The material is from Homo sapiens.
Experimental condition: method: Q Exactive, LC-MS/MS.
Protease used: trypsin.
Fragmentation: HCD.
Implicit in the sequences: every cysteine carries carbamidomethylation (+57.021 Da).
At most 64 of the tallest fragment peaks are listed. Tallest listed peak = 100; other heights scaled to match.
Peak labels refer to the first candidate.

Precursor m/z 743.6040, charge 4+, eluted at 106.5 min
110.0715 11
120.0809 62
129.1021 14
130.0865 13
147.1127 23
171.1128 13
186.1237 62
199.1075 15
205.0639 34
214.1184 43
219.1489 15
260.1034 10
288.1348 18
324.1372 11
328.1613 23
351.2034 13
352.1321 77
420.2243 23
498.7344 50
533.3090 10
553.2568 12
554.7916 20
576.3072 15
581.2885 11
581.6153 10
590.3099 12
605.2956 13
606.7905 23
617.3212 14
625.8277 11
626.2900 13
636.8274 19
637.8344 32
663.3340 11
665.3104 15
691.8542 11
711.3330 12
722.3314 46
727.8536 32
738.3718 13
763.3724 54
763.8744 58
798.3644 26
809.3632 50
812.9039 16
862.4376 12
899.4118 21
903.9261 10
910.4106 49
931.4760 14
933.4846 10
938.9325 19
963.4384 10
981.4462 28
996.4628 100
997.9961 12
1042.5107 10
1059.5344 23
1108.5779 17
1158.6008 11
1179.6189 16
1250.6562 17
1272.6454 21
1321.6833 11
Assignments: 147.1127 = y1, 351.2034 = y3, 553.2568 = y5, 711.3330 = y7, 798.3644 = y8, 899.4118 = y9, 996.4628 = y10, 498.7344 = y10 2+, 205.0639 = b2, 352.1321 = b3, 938.9325 = b17 2+, 626.2900 = b17 3+, 129.1021 = y1-H2O, 130.0865 = y1-NH3, 288.1348 = b3-CH4SO, 324.1372 = a3, 110.0715 = immonium H, 120.0809 = immonium F
Peptide call: M[Oxidation]GFPEAASSFRTHQIEAVPTSSASDGFK (0.90)
Chemical formula: C129H195N35O44S; Calculated mass: 2970.3818 Da; Precursor error: +1.7 ppm; Share of listed intensity explained: 35%; Cleavages seen: 10 of 27; Protein: Sterol carrier protein 2 (SCP2, P22307); Precursor neutral mass: 2970.387 Da